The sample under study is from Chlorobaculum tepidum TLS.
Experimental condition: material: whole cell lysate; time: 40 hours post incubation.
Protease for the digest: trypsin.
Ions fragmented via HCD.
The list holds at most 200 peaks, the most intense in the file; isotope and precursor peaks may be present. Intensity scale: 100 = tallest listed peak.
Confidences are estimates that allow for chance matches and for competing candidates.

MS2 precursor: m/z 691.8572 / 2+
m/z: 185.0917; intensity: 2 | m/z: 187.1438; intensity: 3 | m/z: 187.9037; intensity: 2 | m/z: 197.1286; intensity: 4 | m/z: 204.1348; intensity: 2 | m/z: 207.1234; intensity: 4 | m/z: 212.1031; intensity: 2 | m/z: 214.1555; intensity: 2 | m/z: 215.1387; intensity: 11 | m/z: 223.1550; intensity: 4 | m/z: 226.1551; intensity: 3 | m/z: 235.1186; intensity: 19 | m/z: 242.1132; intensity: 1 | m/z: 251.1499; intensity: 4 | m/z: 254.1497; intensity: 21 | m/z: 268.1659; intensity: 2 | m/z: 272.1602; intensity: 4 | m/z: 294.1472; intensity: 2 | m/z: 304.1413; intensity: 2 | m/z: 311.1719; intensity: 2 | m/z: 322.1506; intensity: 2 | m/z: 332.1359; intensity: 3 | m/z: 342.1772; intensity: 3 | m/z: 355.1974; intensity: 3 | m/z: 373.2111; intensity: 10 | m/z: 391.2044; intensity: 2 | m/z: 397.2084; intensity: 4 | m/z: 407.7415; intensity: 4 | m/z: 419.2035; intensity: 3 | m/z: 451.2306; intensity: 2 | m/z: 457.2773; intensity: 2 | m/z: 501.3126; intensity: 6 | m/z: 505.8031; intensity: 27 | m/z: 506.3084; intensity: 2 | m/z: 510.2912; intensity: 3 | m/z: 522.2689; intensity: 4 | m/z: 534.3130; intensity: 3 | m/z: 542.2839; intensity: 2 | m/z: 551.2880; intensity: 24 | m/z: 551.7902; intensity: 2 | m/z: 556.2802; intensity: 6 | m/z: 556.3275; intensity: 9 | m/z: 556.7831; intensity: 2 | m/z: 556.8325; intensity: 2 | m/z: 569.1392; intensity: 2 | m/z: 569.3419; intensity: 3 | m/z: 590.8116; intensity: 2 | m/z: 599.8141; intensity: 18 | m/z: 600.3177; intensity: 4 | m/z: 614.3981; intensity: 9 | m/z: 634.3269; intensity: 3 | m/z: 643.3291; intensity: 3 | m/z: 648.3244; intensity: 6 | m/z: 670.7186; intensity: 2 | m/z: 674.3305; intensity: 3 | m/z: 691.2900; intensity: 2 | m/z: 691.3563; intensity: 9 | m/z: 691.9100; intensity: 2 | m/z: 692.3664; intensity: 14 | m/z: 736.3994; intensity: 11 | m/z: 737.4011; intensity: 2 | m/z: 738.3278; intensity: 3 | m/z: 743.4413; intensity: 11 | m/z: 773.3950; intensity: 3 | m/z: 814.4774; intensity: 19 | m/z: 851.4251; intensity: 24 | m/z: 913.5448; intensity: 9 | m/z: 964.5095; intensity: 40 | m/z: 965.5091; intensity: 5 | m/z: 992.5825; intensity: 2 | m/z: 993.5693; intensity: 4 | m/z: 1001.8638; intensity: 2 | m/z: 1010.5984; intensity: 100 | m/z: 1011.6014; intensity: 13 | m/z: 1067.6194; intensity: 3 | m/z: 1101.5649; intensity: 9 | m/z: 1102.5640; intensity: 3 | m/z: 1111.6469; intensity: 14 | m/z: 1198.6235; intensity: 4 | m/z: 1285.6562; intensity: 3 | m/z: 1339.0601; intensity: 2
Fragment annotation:
964.5095,y8
551.2880,y9 2+
851.4251,y7
254.1497,a3
599.8141,y10 2+
736.3994,y6
1101.5649,y9
965.5091,y8 13C
1198.6235,y10
600.3177,y10 2+ 13C
522.2689,y4
419.2035,b4
634.3269,y11-H2O 2+
1285.6562,y11
1102.5640,y9 13C
643.3291,y11 2+
185.0917,b2
451.2306,y3
590.8116,y10-H2O 2+
304.1413,SPH-H2O internal
322.1506,SPH internal
551.7902,y9 2+ 13C
737.4011,y6 13C
542.2839,y9-H2O 2+
Call: PSPHLDTLAFER 99%
Modifications: none | Molecular formula: C62H95N17O19 | Explained intensity: 33% | Backbone bonds with an ion: 8 of 11 | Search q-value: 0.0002 | Observed mass: 1381.700 Da | Residues whose order the peaks leave open: T7-L8, F10-R12